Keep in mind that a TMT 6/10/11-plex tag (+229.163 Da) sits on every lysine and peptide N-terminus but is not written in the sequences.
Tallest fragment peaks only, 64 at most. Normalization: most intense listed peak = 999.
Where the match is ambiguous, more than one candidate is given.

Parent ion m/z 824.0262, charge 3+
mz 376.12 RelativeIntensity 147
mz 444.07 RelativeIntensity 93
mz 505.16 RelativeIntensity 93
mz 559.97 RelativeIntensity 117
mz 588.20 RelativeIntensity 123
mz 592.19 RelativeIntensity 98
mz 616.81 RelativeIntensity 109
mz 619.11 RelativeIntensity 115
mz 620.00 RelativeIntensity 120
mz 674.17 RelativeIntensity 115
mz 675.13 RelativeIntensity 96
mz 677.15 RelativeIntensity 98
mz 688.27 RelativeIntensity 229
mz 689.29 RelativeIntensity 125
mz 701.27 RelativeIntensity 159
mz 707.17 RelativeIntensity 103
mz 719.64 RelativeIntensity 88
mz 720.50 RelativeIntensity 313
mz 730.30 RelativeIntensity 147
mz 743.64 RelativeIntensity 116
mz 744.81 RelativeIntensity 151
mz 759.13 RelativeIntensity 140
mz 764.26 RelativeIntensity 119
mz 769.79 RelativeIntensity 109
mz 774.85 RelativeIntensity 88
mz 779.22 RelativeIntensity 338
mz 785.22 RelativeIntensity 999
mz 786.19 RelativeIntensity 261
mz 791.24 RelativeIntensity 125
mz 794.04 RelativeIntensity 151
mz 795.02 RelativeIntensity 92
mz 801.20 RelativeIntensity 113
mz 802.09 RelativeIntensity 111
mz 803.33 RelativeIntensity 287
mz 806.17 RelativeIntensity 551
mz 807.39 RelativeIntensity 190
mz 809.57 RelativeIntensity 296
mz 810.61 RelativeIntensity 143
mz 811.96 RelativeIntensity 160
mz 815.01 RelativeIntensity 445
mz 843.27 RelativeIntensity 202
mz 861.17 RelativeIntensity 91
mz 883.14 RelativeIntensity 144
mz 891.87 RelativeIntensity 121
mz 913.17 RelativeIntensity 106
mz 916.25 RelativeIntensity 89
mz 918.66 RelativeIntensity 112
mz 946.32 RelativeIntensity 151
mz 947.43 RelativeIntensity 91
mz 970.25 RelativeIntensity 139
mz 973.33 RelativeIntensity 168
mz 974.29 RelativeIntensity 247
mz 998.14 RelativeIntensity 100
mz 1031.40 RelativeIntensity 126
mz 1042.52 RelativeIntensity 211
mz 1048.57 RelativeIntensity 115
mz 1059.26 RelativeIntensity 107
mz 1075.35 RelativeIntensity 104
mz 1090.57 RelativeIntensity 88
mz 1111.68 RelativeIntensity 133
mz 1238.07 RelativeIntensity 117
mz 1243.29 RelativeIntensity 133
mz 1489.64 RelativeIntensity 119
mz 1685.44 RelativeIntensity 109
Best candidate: SGNWES(ph)SEGWGAQPEGAGAQR
Certainty: weak, 50%
Runners-up: SGNWESS(ph)EGWGAQPEGAGAQR - very weak, 35%
Source protein: Sorting nexin-9 (SNX9, Q9Y5X1)
Protein positions: 116-136
Taxon: Homo sapiens
Interpreted peaks for the first candidate: 674.17: b4, 688.27: y7, 689.29: y7 M+1, 707.17: y14++, 730.30: b12-H3PO4++, 743.64: b11++, 779.22: b12++, 785.22: y8, 786.19: y8 M+1, 791.24: p-H3PO4+++, 803.33: b5, 843.27: b13++ or b14-H3PO4++, 891.87: b14++, 913.17: y9, 970.25: b6, 1075.35: b19-H2O++, 1243.29: b9, 1685.44: b13

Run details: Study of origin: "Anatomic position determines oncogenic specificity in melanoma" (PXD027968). The sample analysed here came from Homo sapiens. The sample: strain: WM3918; material: melanoma cells; genotype: CRKL overexpression; extract: anti-V5 immunoprecipitation; multiplexed groups: V5-tagged CRKL bait (6 replicates) and untagged CRKL control (5 replicates). The protein sample was treated with trypsin for digestion. Run on Orbitrap Fusion Lumos, fragmented with CID. Fragment masses are of low resolution, good to about 0.5 m/z.